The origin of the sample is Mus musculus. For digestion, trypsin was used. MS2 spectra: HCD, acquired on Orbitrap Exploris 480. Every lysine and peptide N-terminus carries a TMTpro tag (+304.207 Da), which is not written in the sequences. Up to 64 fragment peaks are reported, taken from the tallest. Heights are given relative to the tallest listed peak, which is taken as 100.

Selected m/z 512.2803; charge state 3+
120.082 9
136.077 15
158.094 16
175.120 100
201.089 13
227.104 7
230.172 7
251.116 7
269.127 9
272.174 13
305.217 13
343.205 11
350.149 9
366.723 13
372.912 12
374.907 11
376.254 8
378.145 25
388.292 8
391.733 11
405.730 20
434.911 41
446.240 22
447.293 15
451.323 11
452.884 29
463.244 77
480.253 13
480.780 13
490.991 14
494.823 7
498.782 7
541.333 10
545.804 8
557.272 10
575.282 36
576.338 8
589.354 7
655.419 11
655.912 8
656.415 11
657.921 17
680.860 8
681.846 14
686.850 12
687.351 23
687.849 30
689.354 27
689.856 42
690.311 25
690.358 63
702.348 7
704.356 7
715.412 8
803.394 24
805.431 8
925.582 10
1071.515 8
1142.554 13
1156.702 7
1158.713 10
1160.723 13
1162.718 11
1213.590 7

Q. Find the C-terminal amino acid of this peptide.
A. Arginine, symbol R.

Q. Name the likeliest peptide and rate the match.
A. AAERIDEAAER
Match probability: 0.99

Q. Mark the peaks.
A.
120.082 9 unknown
136.077 15 unknown
158.094 16 y1-NH3
175.120 100 y1
201.089 13 unknown
227.104 7 unknown
230.172 7 unknown
251.116 7 unknown
269.127 9 unknown
272.174 13 unknown
305.217 13 cleaved tag
343.205 11 unknown
350.149 9 unknown
366.723 13 b4²⁺
372.912 12 unknown
374.907 11 unknown
376.254 8 b1
378.145 25 unknown
388.292 8 unknown
391.733 11 unknown
405.730 20 unknown
434.911 41 unknown
446.240 22 y4
447.293 15 b2
451.323 11 unknown
452.884 29 unknown
463.244 77 unknown
480.253 13 y8²⁺
480.780 13 b6²⁺
490.991 14 unknown
494.823 7 unknown
498.782 7 unknown
541.333 10 unknown
545.804 8 unknown
557.272 10 y5-H2O
575.282 36 y5
576.338 8 b3
589.354 7 unknown
655.419 11 unknown
655.912 8 unknown
656.415 11 unknown
657.921 17 unknown
680.860 8 b10²⁺
681.846 14 unknown
686.850 12 unknown
687.351 23 unknown
687.849 30 unknown
689.354 27 unknown
689.856 42 unknown
690.311 25 y6
690.358 63 unknown
702.348 7 unknown
704.356 7 unknown
715.412 8 b4-NH3
803.394 24 y7
805.431 8 unknown
925.582 10 unknown
1071.515 8 y9-NH3
1142.554 13 y10-NH3
1156.702 7 unknown
1158.713 10 unknown
1160.723 13 unknown
1162.718 11 unknown
1213.590 7 unknown

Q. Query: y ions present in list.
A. y1, y4, y5, y6, y7 and y8.

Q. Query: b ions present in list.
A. b1, b2, b3, b4, b6 and b10.

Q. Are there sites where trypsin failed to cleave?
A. 1 missed: after R4.

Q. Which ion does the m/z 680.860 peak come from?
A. The peak at m/z 680.860 is b10²⁺: the first 10 residues (AAERIDEAAE), charge 2+.